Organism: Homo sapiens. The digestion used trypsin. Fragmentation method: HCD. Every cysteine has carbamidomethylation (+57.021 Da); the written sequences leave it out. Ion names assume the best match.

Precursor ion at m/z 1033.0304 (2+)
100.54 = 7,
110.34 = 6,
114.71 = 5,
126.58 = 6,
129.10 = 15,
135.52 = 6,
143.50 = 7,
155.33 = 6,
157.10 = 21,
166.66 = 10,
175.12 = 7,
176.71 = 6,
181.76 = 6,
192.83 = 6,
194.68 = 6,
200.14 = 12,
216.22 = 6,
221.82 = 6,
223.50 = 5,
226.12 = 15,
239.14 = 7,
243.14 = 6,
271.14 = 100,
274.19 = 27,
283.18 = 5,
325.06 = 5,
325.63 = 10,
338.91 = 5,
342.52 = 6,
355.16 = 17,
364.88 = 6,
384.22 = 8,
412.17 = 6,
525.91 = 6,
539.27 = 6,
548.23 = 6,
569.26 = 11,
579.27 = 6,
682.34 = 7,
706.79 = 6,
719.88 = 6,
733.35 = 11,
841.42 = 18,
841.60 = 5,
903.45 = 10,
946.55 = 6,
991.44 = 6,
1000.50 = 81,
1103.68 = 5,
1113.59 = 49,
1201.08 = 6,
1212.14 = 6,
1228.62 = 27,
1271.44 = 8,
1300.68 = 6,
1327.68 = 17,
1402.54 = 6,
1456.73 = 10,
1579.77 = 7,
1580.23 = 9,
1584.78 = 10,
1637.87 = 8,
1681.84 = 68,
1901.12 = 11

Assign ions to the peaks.
m/z 175.12: y1
m/z 274.19: y2
m/z 733.35: y6
m/z 903.45: y8
m/z 1000.50: y9
m/z 1113.59: y10
m/z 1228.62: y11
m/z 1327.68: y12
m/z 1456.73: y13
m/z 1584.78: y15
m/z 1681.84: y16
m/z 841.42: y16++
m/z 157.10: b2
m/z 271.14: b3
m/z 384.22: b4
m/z 129.10: a2
m/z 243.14: a3
m/z 226.12: internal-PGA
m/z 355.16: internal-PGAQ(deam)
m/z 569.26: internal-PGAQ(deam)VD

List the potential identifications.
GVNLPGAQ(deam)VDLPGLSEQDVR (confidence 99%)

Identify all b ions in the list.
b2, b3 and b4.

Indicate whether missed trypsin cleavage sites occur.
Zero.

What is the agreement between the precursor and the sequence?
The error is -1.2 ppm, given a calculated m/z of 1033.0317.